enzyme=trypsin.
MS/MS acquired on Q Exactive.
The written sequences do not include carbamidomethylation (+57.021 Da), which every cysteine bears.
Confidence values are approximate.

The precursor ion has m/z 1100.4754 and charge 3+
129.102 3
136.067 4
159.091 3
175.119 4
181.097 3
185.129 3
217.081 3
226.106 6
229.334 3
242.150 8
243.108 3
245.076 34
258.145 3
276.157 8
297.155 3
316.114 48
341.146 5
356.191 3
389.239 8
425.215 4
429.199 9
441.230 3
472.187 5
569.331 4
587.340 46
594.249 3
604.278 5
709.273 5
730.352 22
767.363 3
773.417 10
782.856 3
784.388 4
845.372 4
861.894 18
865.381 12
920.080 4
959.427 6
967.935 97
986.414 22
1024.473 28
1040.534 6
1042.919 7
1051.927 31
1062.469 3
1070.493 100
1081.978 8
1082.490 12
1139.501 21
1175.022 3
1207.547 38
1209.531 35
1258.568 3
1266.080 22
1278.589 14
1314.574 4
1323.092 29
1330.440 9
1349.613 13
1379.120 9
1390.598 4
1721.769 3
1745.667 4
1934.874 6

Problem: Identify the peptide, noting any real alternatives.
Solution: DEALQNIS[Phospho]ADDLPDSASQAAHPQDSAFSYR
Conf.: high, 99%

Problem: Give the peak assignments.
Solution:
175.119	y1
185.129	int(AL)
217.081	a2
242.150	int(LQ)
243.108	int(QN)
245.076	b2
316.114	b3
341.146	int(PQD)
356.191	int(LQN)
425.215	y3
429.199	b4
604.278	y10^2
730.352	y6
767.363	b7-NH3
782.856	y14^2
784.388	b7
845.372	y7
861.894	y16^2
959.427	y18-NH3^2
967.935	y18^2
1024.473	y19^2
1070.493	y9
1081.978	y20^2
1139.501	y21^2
1175.022	y22^2
1207.547	y10
1209.531	y23-H3PO4^2
1266.080	y24-H3PO4^2
1278.589	y11
1323.092	y25-H3PO4^2
1349.613	y12
1934.874	y18

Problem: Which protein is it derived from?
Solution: GTPase-activating protein and VPS9 domain-containing protein 1 (GAPVD1, Q14C86), residues 1089 to 1118.